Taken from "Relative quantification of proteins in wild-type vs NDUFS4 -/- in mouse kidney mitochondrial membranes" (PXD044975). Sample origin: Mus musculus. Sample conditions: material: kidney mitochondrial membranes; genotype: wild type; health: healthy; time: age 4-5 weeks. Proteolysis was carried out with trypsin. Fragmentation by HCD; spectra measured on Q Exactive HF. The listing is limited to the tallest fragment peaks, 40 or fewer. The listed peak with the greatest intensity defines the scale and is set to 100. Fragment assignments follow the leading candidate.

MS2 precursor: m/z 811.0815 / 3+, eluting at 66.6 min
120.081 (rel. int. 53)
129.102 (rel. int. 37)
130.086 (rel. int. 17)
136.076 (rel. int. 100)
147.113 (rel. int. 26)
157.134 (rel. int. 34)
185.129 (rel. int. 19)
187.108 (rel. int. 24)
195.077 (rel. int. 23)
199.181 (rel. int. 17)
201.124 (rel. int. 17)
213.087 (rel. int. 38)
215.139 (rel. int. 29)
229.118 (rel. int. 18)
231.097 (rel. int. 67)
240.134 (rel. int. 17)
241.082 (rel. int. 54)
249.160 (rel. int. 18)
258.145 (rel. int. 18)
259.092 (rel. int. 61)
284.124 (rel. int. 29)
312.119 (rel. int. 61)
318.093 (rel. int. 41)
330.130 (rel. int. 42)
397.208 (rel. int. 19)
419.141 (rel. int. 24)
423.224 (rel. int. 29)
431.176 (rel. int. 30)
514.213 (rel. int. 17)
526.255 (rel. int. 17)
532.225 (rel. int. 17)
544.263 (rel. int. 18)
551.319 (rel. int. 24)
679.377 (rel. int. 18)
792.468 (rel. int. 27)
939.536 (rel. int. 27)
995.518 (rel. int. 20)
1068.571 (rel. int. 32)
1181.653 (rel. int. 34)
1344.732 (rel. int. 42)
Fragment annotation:
immonium F: 120.081
y1-H2O: 129.102
y1-NH3: 130.086
immonium Y: 136.076
y1: 147.113
AL-CO internal: 157.134
AL internal: 185.129
DL-CO internal: 201.124
LT internal: 215.139
DL internal: 229.118
a2: 231.097
b2-H2O: 241.082
y2-H2O: 258.145
b2: 259.092
b3-H2O: 312.119
SDD internal: 318.093
b3: 330.130
TSDD internal: 419.141
y3: 423.224
SDDL internal: 431.176
b5-H2O: 526.255
b5: 544.263
y4: 551.319
y5: 679.377
y6: 792.468
y7: 939.536
y8: 1068.571
y9: 1181.653
y10: 1344.732
Peptide call: EEALTSDDLLYLEFLQKFEK - 99%
Formula: C112H171N23O37
Theoretical neutral mass: 2430.2206 Da
Bond coverage: 12 of 19
Protein: V-type proton ATPase subunit B, brain isoform (Atp6v1b2, P62814)
Protein's organism: Mus musculus
Specificity: one end was not made by the enzyme